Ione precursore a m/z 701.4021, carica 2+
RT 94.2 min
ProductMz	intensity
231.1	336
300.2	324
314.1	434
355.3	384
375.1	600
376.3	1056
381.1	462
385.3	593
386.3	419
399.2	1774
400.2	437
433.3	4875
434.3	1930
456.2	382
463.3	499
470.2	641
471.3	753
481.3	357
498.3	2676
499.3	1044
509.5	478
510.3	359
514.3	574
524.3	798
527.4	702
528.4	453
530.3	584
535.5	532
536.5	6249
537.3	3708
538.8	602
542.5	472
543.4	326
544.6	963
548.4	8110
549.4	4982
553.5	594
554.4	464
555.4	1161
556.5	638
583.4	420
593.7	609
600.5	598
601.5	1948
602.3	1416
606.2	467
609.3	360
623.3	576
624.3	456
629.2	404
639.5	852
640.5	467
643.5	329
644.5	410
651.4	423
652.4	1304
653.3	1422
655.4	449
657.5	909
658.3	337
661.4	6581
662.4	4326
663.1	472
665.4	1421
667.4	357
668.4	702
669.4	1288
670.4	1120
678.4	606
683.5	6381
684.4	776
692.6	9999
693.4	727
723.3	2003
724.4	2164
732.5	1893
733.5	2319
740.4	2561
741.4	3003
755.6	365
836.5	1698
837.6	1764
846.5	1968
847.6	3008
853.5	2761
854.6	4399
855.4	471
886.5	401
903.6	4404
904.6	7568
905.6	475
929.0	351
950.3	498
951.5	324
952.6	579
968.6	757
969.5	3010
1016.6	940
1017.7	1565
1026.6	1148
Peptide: [+229.1629]-FATIFC[+57.0215]GK[+229.1629]
P(correct): 95%
PTMs: a TMT 6/10/11-plex tag on the N-terminus, carbamidomethylation on C6 and a TMT 6/10/11-plex tag on K8 | Calculated mass: 1400.7892 Da | Bonds covered: 4 of 7 | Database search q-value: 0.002 | Protein match: snRNA-activating protein complex subunit 1 (Snapc1, Q8K0S9) | Protein's organism: Mus musculus | Observed mass: 1400.790 Da
Labelled peaks: 376.3 y1 | 433.3 y2 | 740.4 y4 | 853.5 y5 | 969.5 b6 | 1026.6 b7 | 836.5 y5-NH3 | 644.5 b4-H2O | 692.6 prec-H2O^2+ | 434.3 y2 M+1

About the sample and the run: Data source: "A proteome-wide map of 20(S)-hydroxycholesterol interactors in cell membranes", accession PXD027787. Organism(s): Mus musculus. Conditions of this sample: strain: NIH3T3; material: cell lysate; extract: biotinylated 20(S)-hydroxycholesterol probe pulldown; method: TMT6plex labelling, real-time search. Protein cleavage by trypsin. Frag. method: CID. MS2 resolution: low (0.5 m/z tolerance).